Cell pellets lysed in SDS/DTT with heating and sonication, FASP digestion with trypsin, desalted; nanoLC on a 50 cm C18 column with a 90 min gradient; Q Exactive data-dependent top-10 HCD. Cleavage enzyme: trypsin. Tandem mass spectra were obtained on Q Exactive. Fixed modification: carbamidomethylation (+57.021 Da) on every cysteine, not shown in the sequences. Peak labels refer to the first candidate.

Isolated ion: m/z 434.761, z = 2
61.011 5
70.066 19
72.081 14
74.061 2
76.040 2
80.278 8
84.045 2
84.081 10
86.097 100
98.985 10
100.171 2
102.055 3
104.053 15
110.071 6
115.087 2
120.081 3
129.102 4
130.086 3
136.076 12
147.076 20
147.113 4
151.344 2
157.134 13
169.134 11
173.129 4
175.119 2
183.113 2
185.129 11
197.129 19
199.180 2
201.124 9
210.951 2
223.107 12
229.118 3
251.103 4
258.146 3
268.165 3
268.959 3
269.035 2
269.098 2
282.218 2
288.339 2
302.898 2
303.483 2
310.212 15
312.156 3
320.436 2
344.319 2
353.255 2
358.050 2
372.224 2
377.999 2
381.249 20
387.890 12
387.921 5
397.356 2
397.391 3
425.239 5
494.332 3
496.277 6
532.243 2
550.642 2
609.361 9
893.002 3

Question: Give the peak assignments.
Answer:
76.04: y1+
147.08: y2+
229.12: b2+
425.24: b4+
609.36: b6+
201.12: a2+
310.21: PVI internal
312.16: DPV internal
381.25: PVIA internal
494.33: PVIAL internal
70.07: imm. P
72.08: imm. V
86.10: imm. L/I

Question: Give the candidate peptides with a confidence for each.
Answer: LDPVIALAG, probability 0.98

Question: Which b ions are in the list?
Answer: b2, b4 and b6.

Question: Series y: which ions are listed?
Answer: y1 and y2.